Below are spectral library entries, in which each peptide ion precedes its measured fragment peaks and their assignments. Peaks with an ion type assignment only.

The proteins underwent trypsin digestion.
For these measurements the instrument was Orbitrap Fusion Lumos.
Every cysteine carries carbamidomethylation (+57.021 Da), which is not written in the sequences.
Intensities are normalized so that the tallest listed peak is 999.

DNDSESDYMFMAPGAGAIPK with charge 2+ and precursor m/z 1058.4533
picco 129.102 int. 98 = y1-H2O
picco 136.075 int. 83 = imm. Y
picco 147.113 int. 126 = y1
picco 185.055 int. 48 = DS-H2O internal
picco 199.071 int. 51 = SE-H2O internal
picco 203.066 int. 74 = DS internal
picco 212.065 int. 54 = b2-H2O
picco 213.050 int. 55 = b2-NH3
picco 217.082 int. 70 = SE internal
picco 226.119 int. 132 = APG internal
picco 226.155 int. 119 = y2-H2O
picco 230.077 int. 230 = b2
picco 244.165 int. 655 = y2
picco 257.123 int. 45 = GAGA internal
picco 283.140 int. 90 = PGAG internal
picco 314.098 int. 86 = DSE-H2O internal
picco 328.075 int. 94 = b3-NH3
picco 332.108 int. 58 = DSE internal
picco 345.104 int. 250 = b3
picco 354.176 int. 945 = PGAGA internal
picco 357.249 int. 129 = y3
picco 366.130 int. 65 = SDY internal
picco 414.123 int. 105 = b4-H2O
picco 415.110 int. 96 = b4-NH3
picco 419.139 int. 67 = DSES internal
picco 432.136 int. 89 = b4
picco 467.260 int. 952 = PGAGAI internal
picco 485.307 int. 158 = y5
picco 543.163 int. 125 = b5-H2O
picco 613.369 int. 39 = y7
picco 710.418 int. 999 = y8
picco 763.234 int. 38 = b7
picco 781.454 int. 368 = y9
picco 908.287 int. 41 = b8-H2O
picco 909.275 int. 66 = b8-NH3
picco 912.493 int. 206 = y10
picco 926.294 int. 65 = b8
P(correct): 99%

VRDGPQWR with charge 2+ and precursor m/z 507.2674
picco 158.092 int. 10 = y1-NH3
picco 159.091 int. 19 = imm. W
picco 175.119 int. 39 = y1
picco 239.150 int. 31 = b2-NH3
picco 256.175 int. 11 = b2
picco 344.172 int. 10 = y2-NH3
picco 371.202 int. 47 = b3
picco 498.258 int. 11 = precursor-H2O++
picco 643.329 int. 98 = y5
picco 653.333 int. 52 = b6
picco 740.346 int. 11 = y6-H2O
picco 758.352 int. 62 = y6
picco 811.418 int. 27 = a7
picco 839.412 int. 14 = b7
picco 897.429 int. 48 = y7-NH3
picco 1013.525 int. 999 = precursor
P(correct): 99%

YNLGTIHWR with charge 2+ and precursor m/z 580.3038
picco 110.071 int. 37 = imm. H
picco 136.075 int. 643 = imm. Y
picco 175.119 int. 91 = y1
picco 200.139 int. 87 = NL-CO internal
picco 228.135 int. 40 = NL internal
picco 250.118 int. 88 = a2
picco 261.087 int. 137 = b2-NH3
picco 278.113 int. 557 = b2
picco 361.197 int. 168 = y2
picco 373.188 int. 29 = b3-H2O
picco 391.197 int. 27 = b3
picco 481.230 int. 51 = y3-NH3
picco 498.257 int. 283 = y3
picco 498.774 int. 44 = y8++
picco 611.340 int. 186 = y4
picco 712.388 int. 237 = y5
picco 751.401 int. 53 = y6-H2O
picco 752.384 int. 55 = y6-NH3
picco 769.409 int. 999 = y6
picco 864.489 int. 53 = y7-H2O
picco 882.493 int. 705 = y7
picco 979.507 int. 42 = y8-NH3
picco 996.534 int. 178 = y8
P(correct): 99%

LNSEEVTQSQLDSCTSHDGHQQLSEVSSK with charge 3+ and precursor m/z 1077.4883
picco 101.071 int. 164 = imm. Q
picco 130.086 int. 203 = y1-NH3
picco 189.088 int. 244 = TS internal
picco 202.082 int. 365 = NS internal
picco 211.107 int. 375 = b2-NH3
picco 216.098 int. 355 = QS internal
picco 217.082 int. 444 = SE internal
picco 228.133 int. 824 = b2
picco 230.114 int. 251 = TQ internal
picco 234.145 int. 320 = y2
picco 259.092 int. 264 = EE internal
picco 297.156 int. 288 = b3-H2O
picco 298.138 int. 180 = b3-NH3
picco 315.165 int. 347 = b3
picco 321.177 int. 999 = y3
picco 346.124 int. 577 = SEE internal
picco 420.243 int. 799 = y4
picco 427.184 int. 291 = b4-NH3
picco 460.165 int. 493 = NSEE internal
picco 573.249 int. 261 = b5
picco 636.319 int. 703 = y6
picco 749.408 int. 314 = y7
picco 943.909 int. 239 = y17++
picco 1001.442 int. 516 = y18++
picco 1199.596 int. 471 = y11
picco 1314.628 int. 303 = y12
picco 2330.027 int. 972 = y21
picco 2559.113 int. 970 = y23
P(correct): 99%

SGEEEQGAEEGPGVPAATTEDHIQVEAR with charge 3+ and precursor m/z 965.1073
picco 129.065 int. 22 = GA internal
picco 141.101 int. 26 = PA-CO internal
picco 145.060 int. 24 = b2
picco 155.080 int. 33 = GP internal
picco 169.097 int. 34 = PA internal
picco 173.092 int. 29 = AT internal
picco 175.118 int. 37 = y1
picco 187.071 int. 33 = GE internal
picco 212.102 int. 37 = GPG internal
picco 240.133 int. 64 = PAA internal
picco 241.080 int. 69 = EE-H2O internal
picco 246.155 int. 100 = y2
picco 259.091 int. 72 = EE internal
picco 274.102 int. 81 = b3
picco 316.112 int. 30 = GEE internal
picco 385.135 int. 48 = b4-H2O
picco 388.131 int. 22 = EEE internal
picco 403.146 int. 37 = b4
picco 514.179 int. 23 = b5-H2O
picco 532.186 int. 29 = b5
picco 602.320 int. 75 = y5
picco 649.820 int. 46 = y11++
picco 685.339 int. 36 = y12++
picco 715.406 int. 52 = y6
picco 760.870 int. 27 = y14-NH3++
picco 852.464 int. 216 = y7
picco 967.493 int. 57 = y8
picco 1096.531 int. 47 = y9
picco 1197.571 int. 91 = y10
picco 1298.625 int. 116 = y11
picco 1520.719 int. 31 = y14-NH3
picco 1537.755 int. 999 = y14
P(correct): 99%

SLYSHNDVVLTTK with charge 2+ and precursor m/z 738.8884
picco 110.071 int. 293 = imm. H
picco 129.102 int. 373 = y1-H2O
picco 130.086 int. 172 = y1-NH3
picco 136.076 int. 734 = imm. Y
picco 147.113 int. 458 = y1
picco 173.128 int. 734 = a2
picco 201.123 int. 406 = b2
picco 203.103 int. 55 = TT internal
picco 215.139 int. 91 = LT internal
picco 223.107 int. 63 = YS-CO internal
picco 225.098 int. 151 = SH internal
picco 230.150 int. 134 = y2-H2O
picco 248.160 int. 551 = y2
picco 251.102 int. 68 = YS internal
picco 252.110 int. 85 = HN internal
picco 329.146 int. 63 = NDV internal
picco 339.140 int. 51 = SHN internal
picco 349.207 int. 584 = y3
picco 364.186 int. 94 = b3
picco 388.162 int. 51 = YSH internal
picco 428.215 int. 80 = NDVV internal
picco 444.282 int. 77 = y4-H2O
picco 454.169 int. 76 = SHND internal
picco 462.291 int. 293 = y4
picco 466.206 int. 63 = HNDV internal
picco 548.294 int. 53 = y10-H2O++
picco 560.284 int. 109 = a5
picco 561.362 int. 113 = y5
picco 570.268 int. 66 = b5-H2O
picco 588.278 int. 68 = b5
picco 660.432 int. 67 = y6
picco 702.322 int. 154 = b6
picco 729.888 int. 79 = precursor-H2O++
picco 775.455 int. 135 = y7
picco 817.349 int. 392 = b7
picco 888.421 int. 222 = a8
picco 889.494 int. 561 = y8
picco 916.412 int. 741 = b8
picco 987.487 int. 73 = a9
picco 997.469 int. 138 = b9-H2O
picco 1015.486 int. 679 = b9
picco 1026.556 int. 999 = y9
picco 1113.588 int. 837 = y10
picco 1128.567 int. 249 = b10
picco 1211.603 int. 65 = b11-H2O
picco 1276.647 int. 679 = y11
P(correct): 99%